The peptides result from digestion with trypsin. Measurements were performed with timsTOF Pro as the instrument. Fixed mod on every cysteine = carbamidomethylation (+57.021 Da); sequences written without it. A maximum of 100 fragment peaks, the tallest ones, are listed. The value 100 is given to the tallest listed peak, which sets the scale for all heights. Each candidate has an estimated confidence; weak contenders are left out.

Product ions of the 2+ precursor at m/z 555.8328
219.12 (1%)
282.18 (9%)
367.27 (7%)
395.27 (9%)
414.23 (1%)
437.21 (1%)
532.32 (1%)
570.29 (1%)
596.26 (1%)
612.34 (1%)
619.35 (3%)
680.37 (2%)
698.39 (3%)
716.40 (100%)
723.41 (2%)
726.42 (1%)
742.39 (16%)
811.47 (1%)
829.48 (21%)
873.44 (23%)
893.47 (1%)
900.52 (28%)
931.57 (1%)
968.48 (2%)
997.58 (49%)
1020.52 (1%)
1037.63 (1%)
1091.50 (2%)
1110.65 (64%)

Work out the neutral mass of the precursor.
With 1.00728 as the proton mass, (m/z − 1.00728) × 2 = 1109.651 Da.

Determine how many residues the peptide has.
It contains 12 residues.

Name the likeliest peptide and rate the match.
LPALPSSGLGAK (high, 99%)

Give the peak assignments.
282.18 (b3); 367.27 (a4); 395.27 (b4); 532.32 (y6); 619.35 (y7); 698.39 (y8-H2O); 716.40 (y8); 723.41 (b8); 811.47 (y9-H2O); 829.48 (y9); 900.52 (y10); 997.58 (y11); 1110.65 (parent)

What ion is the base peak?
m/z 716.40 corresponds to y8, i.e. the last 8 residues (PSSGLGAK), charge 1+.